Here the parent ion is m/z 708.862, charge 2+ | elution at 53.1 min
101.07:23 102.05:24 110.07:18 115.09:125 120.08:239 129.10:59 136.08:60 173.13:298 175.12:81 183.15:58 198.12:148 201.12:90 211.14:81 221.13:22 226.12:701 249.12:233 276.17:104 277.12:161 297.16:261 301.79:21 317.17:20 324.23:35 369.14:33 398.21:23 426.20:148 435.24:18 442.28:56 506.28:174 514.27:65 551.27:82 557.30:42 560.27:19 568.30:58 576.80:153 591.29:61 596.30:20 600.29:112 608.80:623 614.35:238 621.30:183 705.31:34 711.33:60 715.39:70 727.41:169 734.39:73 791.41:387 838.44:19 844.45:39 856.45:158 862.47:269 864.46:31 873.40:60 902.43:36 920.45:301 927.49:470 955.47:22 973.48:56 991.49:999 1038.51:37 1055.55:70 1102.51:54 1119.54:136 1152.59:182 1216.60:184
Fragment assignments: 991.49 [y9] | 226.12 [int(PQ)] | 608.80 [y11^2+] | 927.49 [y9-CH4SO] | 791.41 [y7] | 920.45 [y8] | 173.13 [a2] | 297.16 [int(PQA)] | 1216.60 [y11] | 621.30 [y5] | 1152.59 [y11-CH4SO] | 506.28 [y4] | 727.41 [y7-CH4SO] | 856.45 [y8-CH4SO] | 576.80 [y11-CH4SO^2+] | 198.12 [int(PQ-CO)] | 426.20 [int(PQAE)] | 1119.54 [y10] | 600.29 [y11-NH3^2+] | 201.12 [b2] | 551.27 [y10-H2O^2+] | 175.12 [y1] | 734.39 [y6] | 1055.55 [y10-CH4SO] | 973.48 [y9-H2O] | 442.28 [y4-CH4SO] | 1102.51 [y10-NH3] | 557.30 [y5-CH4SO] | 902.43 [y8-H2O] | 102.05 [imm E] | 596.30 [int(PQAEGL)] | 560.27 [y10^2+] | 435.24 [y3]
Top hit: TVPQAEGLDAM(+15.99)LR [99%]
Elemental formula: C59H101N17O21S
Bond coverage: 10 of 12
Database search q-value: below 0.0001
Precursor neutral mass: 1415.709 Da
Residues whose order the peaks leave open: T1-V2, M11-L12

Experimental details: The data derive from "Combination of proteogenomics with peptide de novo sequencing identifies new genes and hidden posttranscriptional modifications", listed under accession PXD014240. Sample species: Sordaria macrospora. The sample: strain: R19027 (wild type); genotype: wild type; genome: PRJNA391581; material: mycelium; time: 7 days; medium: BMM liquid medium; method: trypsin digestion, pH 8. Digestion enzyme: trypsin.